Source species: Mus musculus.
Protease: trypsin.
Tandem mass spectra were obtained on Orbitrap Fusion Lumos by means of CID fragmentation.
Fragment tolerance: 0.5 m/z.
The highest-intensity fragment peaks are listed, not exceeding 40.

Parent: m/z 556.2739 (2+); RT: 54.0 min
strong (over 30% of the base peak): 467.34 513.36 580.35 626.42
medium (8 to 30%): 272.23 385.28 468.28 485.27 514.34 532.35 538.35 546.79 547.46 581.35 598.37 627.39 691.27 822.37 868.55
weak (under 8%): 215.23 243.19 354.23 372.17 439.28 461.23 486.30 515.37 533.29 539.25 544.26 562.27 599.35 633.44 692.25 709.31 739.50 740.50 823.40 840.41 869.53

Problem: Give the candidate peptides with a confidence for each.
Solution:
* EDSFTFIPR (near certain)

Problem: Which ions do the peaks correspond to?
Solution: y2 = 272.23; y3 = 385.28; b4-H2O = 461.23; y4 = 532.35; y4 M+1 = 533.29; precursor-H2O++ = 547.46; b5-H2O = 562.27; b5 = 580.35; b5 M+1 = 581.35; y5 = 633.44; b6-H2O = 709.31; b7-H2O = 822.37; b7 = 840.41

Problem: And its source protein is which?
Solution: Guanylate cyclase soluble subunit alpha-2 (Gucy1a2, F8VQK3), residues 667 to 675.

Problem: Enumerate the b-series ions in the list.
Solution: b5 and b7.

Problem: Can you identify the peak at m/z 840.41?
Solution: The peak at m/z 840.41 belongs to b7, i.e. the first 7 residues (EDSFTFI), charge 1+.